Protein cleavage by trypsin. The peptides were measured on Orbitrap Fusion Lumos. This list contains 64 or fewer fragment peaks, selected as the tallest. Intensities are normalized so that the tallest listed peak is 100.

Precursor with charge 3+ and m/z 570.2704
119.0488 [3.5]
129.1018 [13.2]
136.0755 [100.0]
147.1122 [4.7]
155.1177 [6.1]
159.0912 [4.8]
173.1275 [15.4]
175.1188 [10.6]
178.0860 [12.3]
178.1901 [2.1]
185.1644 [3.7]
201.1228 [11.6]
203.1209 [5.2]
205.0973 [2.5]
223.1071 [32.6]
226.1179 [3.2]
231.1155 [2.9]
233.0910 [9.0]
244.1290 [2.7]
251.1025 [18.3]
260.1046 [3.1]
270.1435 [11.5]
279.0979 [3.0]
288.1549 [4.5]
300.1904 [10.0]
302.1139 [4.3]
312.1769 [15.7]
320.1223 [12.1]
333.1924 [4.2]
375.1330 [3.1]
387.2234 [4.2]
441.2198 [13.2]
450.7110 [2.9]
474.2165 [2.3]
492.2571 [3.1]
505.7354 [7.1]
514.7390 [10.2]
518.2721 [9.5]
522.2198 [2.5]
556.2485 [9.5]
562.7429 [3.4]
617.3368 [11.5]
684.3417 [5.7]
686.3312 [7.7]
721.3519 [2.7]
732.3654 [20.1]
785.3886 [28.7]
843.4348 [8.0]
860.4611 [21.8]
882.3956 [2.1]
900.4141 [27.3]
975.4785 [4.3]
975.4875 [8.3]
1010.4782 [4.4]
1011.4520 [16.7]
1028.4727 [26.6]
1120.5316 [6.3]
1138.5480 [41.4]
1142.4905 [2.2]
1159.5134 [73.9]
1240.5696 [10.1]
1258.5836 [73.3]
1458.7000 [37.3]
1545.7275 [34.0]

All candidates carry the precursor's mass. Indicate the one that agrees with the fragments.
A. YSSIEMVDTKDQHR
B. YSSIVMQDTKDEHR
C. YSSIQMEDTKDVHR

The answer is B, YSSIVMQDTKDEHR.

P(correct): 99%
Marked peaks: y1 at 175.1188; y2 at 312.1769; y3 at 441.2198; y4 at 556.2485; y5 at 684.3417; y6 at 785.3886; y7 at 900.4141; y7++ at 450.7110; y8 at 1028.4727; y8++ at 514.7390; y9 at 1159.5134; y10 at 1258.5836; y11++ at 686.3312; y12 at 1458.7000; y13 at 1545.7275; b2 at 251.1025; y8-NH3 at 1011.4520; y8-H2O++ at 505.7354; y9-NH3 at 1142.4905; y10-H2O at 1240.5696; b2-H2O at 233.0910; b3-H2O at 320.1223; a2 at 223.1071; SI-CO internal at 173.1275; SI internal at 201.1228; VM-CO internal at 203.1209; VM internal at 231.1155; KD internal at 244.1290; MQ internal at 260.1046; SSI-H2O internal at 270.1435; SSI internal at 288.1549; SIV internal at 300.1904; MQD internal at 375.1330; SSIV internal at 387.2234; TKDE internal at 474.2165; Imm-Y at 136.0755